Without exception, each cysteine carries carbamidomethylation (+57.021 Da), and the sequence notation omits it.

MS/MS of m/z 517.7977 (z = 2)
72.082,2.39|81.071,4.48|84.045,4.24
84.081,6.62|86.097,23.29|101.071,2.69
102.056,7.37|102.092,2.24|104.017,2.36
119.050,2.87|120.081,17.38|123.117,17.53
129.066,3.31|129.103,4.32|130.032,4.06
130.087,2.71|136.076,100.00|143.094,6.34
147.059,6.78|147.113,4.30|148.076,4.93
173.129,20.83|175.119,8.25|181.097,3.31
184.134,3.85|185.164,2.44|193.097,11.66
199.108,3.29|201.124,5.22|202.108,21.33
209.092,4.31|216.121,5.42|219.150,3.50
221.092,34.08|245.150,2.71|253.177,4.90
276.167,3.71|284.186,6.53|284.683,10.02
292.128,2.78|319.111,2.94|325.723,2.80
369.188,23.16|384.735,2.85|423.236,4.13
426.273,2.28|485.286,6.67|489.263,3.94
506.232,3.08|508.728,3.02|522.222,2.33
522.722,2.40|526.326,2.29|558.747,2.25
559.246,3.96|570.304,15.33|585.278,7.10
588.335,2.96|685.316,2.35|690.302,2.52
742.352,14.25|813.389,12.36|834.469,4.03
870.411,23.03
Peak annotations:
m/z 147.113: y1 +K
m/z 588.335: y5
m/z 834.469: y7 +FV
m/z 201.124: b2 +SI
m/z 129.103: y1-H2O
m/z 130.087: y1-NH3
m/z 173.129: a2
m/z 72.082: imm(V)
m/z 84.045: imm(E-H2O)
m/z 84.081: imm(K-NH3)
m/z 86.097: imm(L/I)
m/z 101.071: imm(Q)
m/z 102.056: imm(E)
m/z 120.081: imm(F)
First choice: SIFVEIAQK (confidence 0.90)
Elemental formula: C48H79N11O14 | Calculated mass: 1033.5808 Da | Matched intensity: 20% | Bond coverage: 3 of 8 | Protein: Rab5, RAB family GTPase (Rab5, D7FJC7) | Position in protein: 160-168 | Measured neutral mass: 1033.581 Da

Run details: The sample material stems from Ectocarpus siliculosus. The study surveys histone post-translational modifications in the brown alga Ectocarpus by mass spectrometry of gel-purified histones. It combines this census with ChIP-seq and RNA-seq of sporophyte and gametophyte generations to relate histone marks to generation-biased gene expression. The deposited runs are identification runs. Recorded for this sample: strain: Ec32; material: histones from isolated nuclei; extract: acid-extracted histones, SDS-PAGE gel band, protease digest. The digestion used trypsin. Acquired on Q Exactive HF-X with HCD.